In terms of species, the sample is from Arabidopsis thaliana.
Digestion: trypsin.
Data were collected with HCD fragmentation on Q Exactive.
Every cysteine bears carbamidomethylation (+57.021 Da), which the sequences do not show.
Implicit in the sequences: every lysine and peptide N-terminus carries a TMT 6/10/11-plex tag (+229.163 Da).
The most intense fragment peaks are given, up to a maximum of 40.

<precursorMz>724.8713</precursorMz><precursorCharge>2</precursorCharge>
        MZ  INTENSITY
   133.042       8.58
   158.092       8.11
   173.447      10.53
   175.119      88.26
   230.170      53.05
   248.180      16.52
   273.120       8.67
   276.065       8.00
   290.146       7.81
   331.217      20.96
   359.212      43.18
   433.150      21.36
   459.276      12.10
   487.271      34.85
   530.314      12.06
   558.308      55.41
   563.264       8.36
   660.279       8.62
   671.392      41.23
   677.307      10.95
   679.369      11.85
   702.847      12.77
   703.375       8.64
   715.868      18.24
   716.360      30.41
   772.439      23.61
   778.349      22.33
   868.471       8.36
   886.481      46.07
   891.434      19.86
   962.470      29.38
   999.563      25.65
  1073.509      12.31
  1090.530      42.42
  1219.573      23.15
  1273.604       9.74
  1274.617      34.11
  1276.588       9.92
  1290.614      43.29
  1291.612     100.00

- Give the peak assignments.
  y(1) 175.119
y(2) 290.146
y(4) 563.264
y(5) 677.307
y(6) 778.349
y(7) 891.434
y(8) 962.470
y(9) 1090.530
b(1) 359.212
b(2) 487.271
b(3) 558.308
b(4) 671.392
b(5) 772.439
b(6) 886.481
b(7) 999.563
b(9) 1274.617
y(1)-NH3 158.092
y(2)-NH3 273.120
y(3)-NH3 433.150
y(5)-NH3 660.279
y(9)-NH3 1073.509
b(6)-H2O 868.471
a(1) 331.217
a(2) 459.276
a(3) 530.314
precursor-H2O++ 715.868
precursor-NH3++ 716.360
int(CD) 276.065
immonium C(cam) 133.042
intact tag 230.170

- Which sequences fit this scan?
  #1 EQAITNLCDR (99%)

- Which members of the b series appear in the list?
  b1, b2, b3, b4, b5, b6, b7 and b9.

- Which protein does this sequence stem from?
  26S proteasome non-ATPase regulatory subunit 11 homolog (RPN6, Q9LP45), residues 44 to 53 (shared; other genes: 1).

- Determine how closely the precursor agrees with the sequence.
  Compared with the calculated m/z (724.8719), the error amounts to -0.8 ppm.